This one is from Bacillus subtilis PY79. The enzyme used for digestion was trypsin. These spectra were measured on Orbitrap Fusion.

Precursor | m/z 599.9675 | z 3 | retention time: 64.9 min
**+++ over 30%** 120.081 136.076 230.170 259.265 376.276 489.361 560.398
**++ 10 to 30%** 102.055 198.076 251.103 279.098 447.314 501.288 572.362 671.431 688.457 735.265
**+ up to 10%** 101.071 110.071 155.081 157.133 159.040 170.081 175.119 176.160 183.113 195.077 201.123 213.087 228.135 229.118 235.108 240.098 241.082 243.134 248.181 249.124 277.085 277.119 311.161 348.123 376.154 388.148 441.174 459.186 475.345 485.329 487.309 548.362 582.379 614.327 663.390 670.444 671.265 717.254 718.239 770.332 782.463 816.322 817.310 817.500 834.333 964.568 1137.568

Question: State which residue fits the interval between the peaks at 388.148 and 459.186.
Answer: A gap of 71.038 fits alanine (A), residue mass 71.037.

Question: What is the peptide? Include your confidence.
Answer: TGNDAM[Oxidation]EVFEQALK[TMT6plex]
Estimated confidence: 99%
Could also be: none

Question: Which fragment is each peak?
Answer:
101.071	imm. Q
102.055	imm. E
120.081	imm. F
201.123	internal-EV-CO
229.118	internal-EV
230.170	whole tag
249.124	internal-FE-CO
277.085	internal-M[Oxidation]E
277.119	internal-FE
348.123	internal-AM[Oxidation]E
376.154	internal-M[Oxidation]EV
376.276	y1
388.148	b4
441.174	b5-H2O
459.186	b5
489.361	y2
560.398	y3
670.444	y4-H2O
671.265	b7-CH4SO
671.431	y4-NH3
688.457	y4
717.254	b7-H2O
718.239	b7-NH3
735.265	b7
770.332	b8-CH4SO
816.322	b8-H2O
817.310	b8-NH3
817.500	y5
834.333	b8
964.568	y6